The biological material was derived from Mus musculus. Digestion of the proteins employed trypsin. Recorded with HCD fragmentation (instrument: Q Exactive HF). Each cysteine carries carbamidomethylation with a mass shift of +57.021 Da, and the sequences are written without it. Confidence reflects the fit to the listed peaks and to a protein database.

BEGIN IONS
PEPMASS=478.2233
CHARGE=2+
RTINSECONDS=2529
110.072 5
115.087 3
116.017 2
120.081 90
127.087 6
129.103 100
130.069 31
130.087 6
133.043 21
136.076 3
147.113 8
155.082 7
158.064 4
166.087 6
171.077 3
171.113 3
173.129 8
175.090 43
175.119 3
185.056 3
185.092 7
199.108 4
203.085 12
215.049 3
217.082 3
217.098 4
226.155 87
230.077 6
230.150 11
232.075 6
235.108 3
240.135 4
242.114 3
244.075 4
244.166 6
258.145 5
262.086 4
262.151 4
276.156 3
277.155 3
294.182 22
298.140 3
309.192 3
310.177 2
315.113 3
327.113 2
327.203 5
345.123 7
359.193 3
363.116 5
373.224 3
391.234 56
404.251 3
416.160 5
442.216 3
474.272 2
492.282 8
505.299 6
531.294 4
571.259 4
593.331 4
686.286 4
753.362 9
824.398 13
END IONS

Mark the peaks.
mz,ion
120.081,imm F
133.043,imm C(cam)
166.087,y(1)
175.090,a(2)
203.085,b(2)
277.155,y(2)-NH3
294.182,y(2)
309.192,int. TPK-H2O
327.203,int. TPK
363.116,b(3)
373.224,y(3)-H2O
391.234,y(3)
474.272,y(4)-H2O
492.282,y(4)
593.331,y(5)
753.362,y(6)
824.398,y(7)

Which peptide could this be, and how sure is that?
MACTTPKF [0.99]

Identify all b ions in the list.
b2 and b3.